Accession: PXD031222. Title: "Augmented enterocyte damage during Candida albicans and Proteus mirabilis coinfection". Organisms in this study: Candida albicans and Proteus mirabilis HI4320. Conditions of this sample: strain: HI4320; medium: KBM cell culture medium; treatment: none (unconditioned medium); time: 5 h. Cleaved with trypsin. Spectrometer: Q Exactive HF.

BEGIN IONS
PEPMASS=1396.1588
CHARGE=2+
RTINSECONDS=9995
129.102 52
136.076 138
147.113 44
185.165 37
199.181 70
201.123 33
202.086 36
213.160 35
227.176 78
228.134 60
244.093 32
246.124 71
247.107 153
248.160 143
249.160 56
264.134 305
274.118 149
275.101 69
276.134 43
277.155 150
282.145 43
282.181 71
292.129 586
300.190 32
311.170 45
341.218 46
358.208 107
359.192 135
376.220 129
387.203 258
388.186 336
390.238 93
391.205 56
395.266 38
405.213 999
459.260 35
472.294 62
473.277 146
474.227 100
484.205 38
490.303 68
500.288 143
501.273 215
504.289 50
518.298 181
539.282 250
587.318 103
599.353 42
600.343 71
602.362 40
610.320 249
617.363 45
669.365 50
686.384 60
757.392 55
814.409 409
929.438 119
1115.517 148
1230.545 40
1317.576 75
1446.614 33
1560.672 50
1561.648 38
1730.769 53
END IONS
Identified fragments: 405.21 b3, 292.13 b2, 814.41 y7, 388.19 b3-NH3, 264.13 a2, 387.20 b3-H2O, 539.28 y4, 610.32 y5, 501.27 b4-NH3, 518.30 b4, 277.16 internal-YL, 274.12 b2-H2O, 1115.52 y9, 500.29 b4-H2O, 248.16 y2, 136.08 imm(Y), 359.19 y3-NH3, 376.22 y3, 929.44 y8, 358.21 y3-H2O, 390.24 internal-YLI, 227.18 internal-LI, 1317.58 y11, 600.34 b5-NH3, 282.18 internal-IVS-H2O, 199.18 internal-LI-CO, 275.10 b2-NH3, 490.30 a4, 686.38 b6-H2O, 228.13 internal-LN, 249.16 internal-YL-CO, 757.39 y6, 1730.77 y15, 129.10 y1-H2O, 1560.67 y13, 617.36 b5, 147.11 y1, 276.13 internal-GFA, 599.35 b5-H2O, 1230.55 y10, 185.17 internal-IV-CO, 213.16 internal-IV, 1446.61 y12, 201.12 internal-SI, 300.19 internal-IVS, 244.09 internal-NE
Peptide: QYLIVSIEDGLNESDWDGFAYQTK
How sure: very strong
Mods: none | Molecular formula: C126H183N29O43 | Mass error: +0.2 ppm | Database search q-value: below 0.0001 | Source protein: Enolase (eno, B4EUF7) | Location: 284-307 | Protein's organism: Proteus mirabilis | Order taken from the database: Q1-Y2, S6-D9, G10-L11